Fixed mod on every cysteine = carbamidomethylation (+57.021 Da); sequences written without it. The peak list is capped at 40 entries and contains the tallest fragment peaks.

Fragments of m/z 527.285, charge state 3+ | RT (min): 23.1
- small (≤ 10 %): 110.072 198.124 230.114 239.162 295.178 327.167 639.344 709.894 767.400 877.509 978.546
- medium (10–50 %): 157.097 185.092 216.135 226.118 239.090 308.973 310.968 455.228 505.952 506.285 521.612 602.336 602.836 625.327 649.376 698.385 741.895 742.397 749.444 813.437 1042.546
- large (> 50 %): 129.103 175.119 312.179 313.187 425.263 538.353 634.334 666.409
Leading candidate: PSKPQTQM[Oxidation]QLIHR
P(correct): 0.99
Close rivals: nothing close
Chemical formula: C67H114N22O20S | Matched intensity: 84% | Bond coverage: 11 of 12 | From protein: Lariat debranching enzyme (DBR1, Q9UK59) | Residues the ladder does not order: P4-Q5
Peak assignments:
175.119 → y1
312.179 → y2
425.263 → y3
538.353 → y4
666.409 → y5
813.437 → y6
1042.546 → y8
634.334 → y10(2+)
698.385 → y11(2+)
741.895 → y12(2+)
185.092 → b2
313.187 → b3
157.097 → b3(2+)
639.344 → b6
767.400 → b7
649.376 → y5-NH3
749.444 → y6-CH4SO
978.546 → y8-CH4SO
602.336 → y10-CH4SO(2+)
625.327 → y10-H2O(2+)
709.894 → y12-CH4SO(2+)
295.178 → b3-H2O
505.952 → prec-CH4SO(3+)
521.612 → prec-NH3(3+)
198.124 → internal PQ-CO
216.135 → internal SK
226.118 → internal PQ
230.114 → internal QT
327.167 → internal PQT
455.228 → internal PQTQ
110.072 → immonium H
506.285 → prec-CH4SO(3+) 13C
602.836 → y10-CH4SO(2+) 13C
742.397 → y12(2+) 13C

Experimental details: Biological source: Homo sapiens. The spectra were recorded with HCD fragmentation.